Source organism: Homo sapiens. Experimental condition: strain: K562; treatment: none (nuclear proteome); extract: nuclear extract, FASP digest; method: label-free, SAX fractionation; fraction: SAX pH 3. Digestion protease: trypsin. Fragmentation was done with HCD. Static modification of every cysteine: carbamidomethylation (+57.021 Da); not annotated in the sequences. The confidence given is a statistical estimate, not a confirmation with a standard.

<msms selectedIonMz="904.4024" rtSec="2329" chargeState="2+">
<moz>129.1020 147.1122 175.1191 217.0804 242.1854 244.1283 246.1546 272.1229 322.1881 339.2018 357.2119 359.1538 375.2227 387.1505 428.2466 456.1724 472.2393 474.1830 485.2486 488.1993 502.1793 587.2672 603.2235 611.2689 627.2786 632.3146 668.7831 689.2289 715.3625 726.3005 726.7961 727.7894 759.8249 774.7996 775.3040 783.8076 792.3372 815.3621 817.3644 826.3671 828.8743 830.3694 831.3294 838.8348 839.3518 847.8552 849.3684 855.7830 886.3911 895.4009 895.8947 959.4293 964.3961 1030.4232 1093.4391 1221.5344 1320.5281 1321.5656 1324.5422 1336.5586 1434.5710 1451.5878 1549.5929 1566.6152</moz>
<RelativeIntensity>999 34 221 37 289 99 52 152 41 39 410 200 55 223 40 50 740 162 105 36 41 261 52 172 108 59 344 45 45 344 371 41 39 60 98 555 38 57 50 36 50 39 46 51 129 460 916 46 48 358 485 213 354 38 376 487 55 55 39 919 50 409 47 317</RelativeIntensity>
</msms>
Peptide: IKDN(+0.98)DKEDGCFYFR
Probability: 99%
Lower-ranked matches: none in contention
Elemental formula: C79H114N20O27S
Explained intensity: 80%
Bond coverage: 12 of 13
Protein: Structural maintenance of chromosomes flexible hinge domain-containing protein 1 (SMCHD1, A6NHR9)
Residues: 1436-1449
Organism: Homo sapiens
Assigned peaks: y(1) at 175.1191, y(2) at 322.1881, y(3) at 485.2486, y(4) at 632.3146, y(6) at 849.3684, y(7) at 964.3961, y(8) at 1093.4391, y(9) at 1221.5344, y(9)++ at 611.2689, y(10) at 1336.5586, y(10)++ at 668.7831, y(11) at 1451.5878, y(11)++ at 726.3005, y(12) at 1566.6152, y(12)++ at 783.8076, y(13)++ at 847.8552, b(2) at 242.1854, b(3) at 357.2119, b(4) at 472.2393, b(5) at 587.2672, b(6) at 715.3625, b(8) at 959.4293, y(7)-NH3++ at 474.1830, y(11)-NH3 at 1434.5710, y(12)-NH3 at 1549.5929, y(12)-H2O++ at 774.7996, y(12)-NH3++ at 775.3040, y(13)-NH3++ at 839.3518, b(3)-H2O at 339.2018, parent-H2O++ at 895.4009, parent-NH3++ at 895.8947, internal KD at 244.1283, internal KDN(+0.98) at 359.1538, internal N(+0.98)DKE at 488.1993, y(11)++ 13C at 726.7961